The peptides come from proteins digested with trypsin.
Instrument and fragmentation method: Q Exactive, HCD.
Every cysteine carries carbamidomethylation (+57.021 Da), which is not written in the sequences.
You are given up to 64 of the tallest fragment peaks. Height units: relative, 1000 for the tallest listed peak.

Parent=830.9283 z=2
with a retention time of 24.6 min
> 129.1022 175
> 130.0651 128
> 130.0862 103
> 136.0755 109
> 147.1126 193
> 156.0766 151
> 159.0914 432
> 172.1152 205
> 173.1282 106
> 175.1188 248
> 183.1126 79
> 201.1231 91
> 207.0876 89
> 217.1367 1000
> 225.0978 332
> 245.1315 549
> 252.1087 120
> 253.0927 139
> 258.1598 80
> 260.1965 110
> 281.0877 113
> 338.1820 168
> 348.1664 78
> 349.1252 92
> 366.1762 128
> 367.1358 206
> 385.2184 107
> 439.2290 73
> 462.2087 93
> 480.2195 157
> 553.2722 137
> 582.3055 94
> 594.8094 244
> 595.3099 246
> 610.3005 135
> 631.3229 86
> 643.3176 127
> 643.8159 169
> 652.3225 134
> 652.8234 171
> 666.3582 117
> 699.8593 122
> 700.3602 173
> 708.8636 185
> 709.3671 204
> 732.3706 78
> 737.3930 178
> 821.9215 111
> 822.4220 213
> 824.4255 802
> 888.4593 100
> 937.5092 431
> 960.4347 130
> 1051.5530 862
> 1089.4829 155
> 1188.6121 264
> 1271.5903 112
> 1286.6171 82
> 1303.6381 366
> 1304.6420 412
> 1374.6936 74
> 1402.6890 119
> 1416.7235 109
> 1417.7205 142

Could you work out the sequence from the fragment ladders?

With a charge of 2+, the precursor at m/z 830.9283 amounts to 1659.842 Da as a neutral molecule.

y-ion series, C-terminus onward, starting at 19.018 (water plus a proton):
y1 175.1188: +156.1010 = R
y2 338.1820: +163.0632 = Y
y3 439.2290: +101.0470 = T
y4 553.2722: +114.0432 = N
y5 666.3582: +113.0860 = L/I
y6 737.3930: +71.0348 = A
y7 824.4255: +87.0325 = S
y8 937.5092: +113.0837 = L/I
y9 1051.5530: +114.0438 = N
y10 1188.6121: +137.0591 = H
y11 1303.6381: +115.0260 = maybe D
y12 1416.7235: +113.0854 = L/I
From the final y ion to the full peptide (MH+): 244.13 = tentatively F + P, or L/I + M, order unknown

b-ion series, N-terminus onward, starting at 1.007 (a proton):
b2 245.1315: +244.1242 = tentatively F + P, or L/I + M, order unknown
b? 610.3005: +365.1690 = a gap (residues unknown)

Putting the steps together: {244.1242}L{115.0260}HNLSALNTYR. This is not a full sequence. L is written for L/I.

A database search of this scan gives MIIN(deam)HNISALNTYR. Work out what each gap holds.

244.1242: MI, 244.125 by calculation
115.0260: N(deam), 115.027 by calculation
Total: 1659.840 Da calculated, 1659.842 Da from the precursor.

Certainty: 99%
Marked peaks:
175.1188	y1+
338.1820	y2+
439.2290	y3+
553.2722	y4+
666.3582	y5+
737.3930	y6+
824.4255	y7+
937.5092	y8+
1051.5530	y9+
1188.6121	y10+
594.8094	y10++
1303.6381	y11+
652.3225	y11++
1416.7235	y12+
708.8636	y12++
245.1315	b2+
610.3005	b5+
1286.6171	y11-NH3+
643.3176	y11-H2O++
699.8593	y12-H2O++
217.1367	a2+
582.3055	a5+
821.9215	precursor-H2O++
173.1282	internal IS-CO
183.1126	internal IS-H2O
201.1231	internal IS
225.0978	internal N(deam)H-CO
252.1087	internal HN
253.0927	internal N(deam)H
366.1762	internal IN(deam)H
367.1358	internal N(deam)HN
480.2195	internal IN(deam)HN
136.0755	imm(Y)
595.3099	y10++ M+1
643.8159	y11-H2O++ M+1
652.8234	y11++ M+1
700.3602	y12-H2O++ M+1
709.3671	y12++ M+1
822.4220	precursor-H2O++ M+1
1304.6420	y11+ M+1
1417.7205	y12+ M+1